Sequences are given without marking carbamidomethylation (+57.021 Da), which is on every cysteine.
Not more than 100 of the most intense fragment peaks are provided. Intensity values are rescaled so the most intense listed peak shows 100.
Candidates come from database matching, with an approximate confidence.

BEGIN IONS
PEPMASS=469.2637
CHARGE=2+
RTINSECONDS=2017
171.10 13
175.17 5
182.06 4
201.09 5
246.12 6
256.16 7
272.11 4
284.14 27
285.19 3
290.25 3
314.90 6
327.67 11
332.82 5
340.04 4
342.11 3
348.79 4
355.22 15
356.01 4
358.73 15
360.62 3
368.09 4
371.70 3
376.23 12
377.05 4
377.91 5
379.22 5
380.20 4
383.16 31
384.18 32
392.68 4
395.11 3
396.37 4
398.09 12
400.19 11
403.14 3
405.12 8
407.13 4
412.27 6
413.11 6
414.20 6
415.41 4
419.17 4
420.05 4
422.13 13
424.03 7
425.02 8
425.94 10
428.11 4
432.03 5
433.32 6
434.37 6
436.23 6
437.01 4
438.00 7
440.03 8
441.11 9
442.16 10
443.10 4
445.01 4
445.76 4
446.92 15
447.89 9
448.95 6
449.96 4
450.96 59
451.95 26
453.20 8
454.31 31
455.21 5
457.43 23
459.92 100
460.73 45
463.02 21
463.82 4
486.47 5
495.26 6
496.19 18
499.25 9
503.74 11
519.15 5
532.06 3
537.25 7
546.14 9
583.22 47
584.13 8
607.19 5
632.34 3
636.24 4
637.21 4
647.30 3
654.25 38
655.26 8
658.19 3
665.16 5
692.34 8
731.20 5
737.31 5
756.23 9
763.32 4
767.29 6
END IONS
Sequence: (+26)-SGLASLHAR (0.75); alternatively none of these (0.25)
Annotated peaks: y1 = 175.17 | y2 = 246.12 | y3 = 383.16 | y4 = 496.19 | y5 = 583.22 | y6 = 654.25 | y6++ = 327.67 | y7++ = 384.18 | b2 = 171.10 | b3 = 284.14 | b4 = 355.22 | b5 = 442.16 | b7 = 692.34 | b8 = 763.32 | b6-H2O = 537.25 | a3 = 256.16 | prec-H2O++ = 459.92 | y5 iso1 = 584.13 | y6 iso1 = 655.26

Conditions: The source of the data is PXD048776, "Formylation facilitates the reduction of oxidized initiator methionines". Sample: Escherichia coli. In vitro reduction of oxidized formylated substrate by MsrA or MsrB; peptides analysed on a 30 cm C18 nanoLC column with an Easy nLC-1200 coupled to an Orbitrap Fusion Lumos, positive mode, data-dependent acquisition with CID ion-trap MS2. Conditions of this sample: method: C18 nanoLC, Orbitrap Fusion Lumos, positive mode, DDA CID. Protein cleavage by trypsin. Precursors were fragmented using CID. Fragments were measured at unit resolution, so match them within 0.5 m/z.